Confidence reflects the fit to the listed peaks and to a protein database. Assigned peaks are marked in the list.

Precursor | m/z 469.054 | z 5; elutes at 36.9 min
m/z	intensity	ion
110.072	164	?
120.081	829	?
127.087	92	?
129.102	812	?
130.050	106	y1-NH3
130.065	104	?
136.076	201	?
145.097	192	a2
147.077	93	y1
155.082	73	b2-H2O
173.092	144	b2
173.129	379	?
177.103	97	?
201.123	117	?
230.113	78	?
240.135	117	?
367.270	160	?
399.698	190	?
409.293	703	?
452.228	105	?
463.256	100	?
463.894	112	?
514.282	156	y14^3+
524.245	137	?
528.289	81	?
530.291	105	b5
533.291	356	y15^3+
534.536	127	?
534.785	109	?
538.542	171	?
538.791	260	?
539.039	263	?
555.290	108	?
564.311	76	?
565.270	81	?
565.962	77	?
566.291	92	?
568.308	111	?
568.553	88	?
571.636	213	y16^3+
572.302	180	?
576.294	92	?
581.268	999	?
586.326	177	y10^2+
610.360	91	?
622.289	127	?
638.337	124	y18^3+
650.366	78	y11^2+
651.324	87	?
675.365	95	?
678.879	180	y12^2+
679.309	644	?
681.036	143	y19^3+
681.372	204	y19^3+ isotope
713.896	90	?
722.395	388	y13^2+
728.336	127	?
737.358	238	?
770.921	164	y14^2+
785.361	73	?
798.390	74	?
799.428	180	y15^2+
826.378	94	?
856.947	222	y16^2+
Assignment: ATQKTVDGPSGKLWRDGRGALQ - secure, 99%
Chemical formula: C100H165N33O32 | Calculated monoisotopic mass: 2340.2298 Da | Matched intensity: 26% | Protein: Glyceraldehyde-3-phosphate dehydrogenase (GAPDH, P04406) | Location: 183-204 | Precursor neutral mass: 2340.234 Da

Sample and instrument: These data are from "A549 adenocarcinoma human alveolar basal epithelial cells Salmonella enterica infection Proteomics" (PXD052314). Species listed for the study: Escherichia coli and Homo sapiens. Conditions of this sample: strain: A549; material: cells. A protease was not used on the sample before the peptides were measured. Acquisition details: instrument Orbitrap Exploris 480, fragmentation HCD.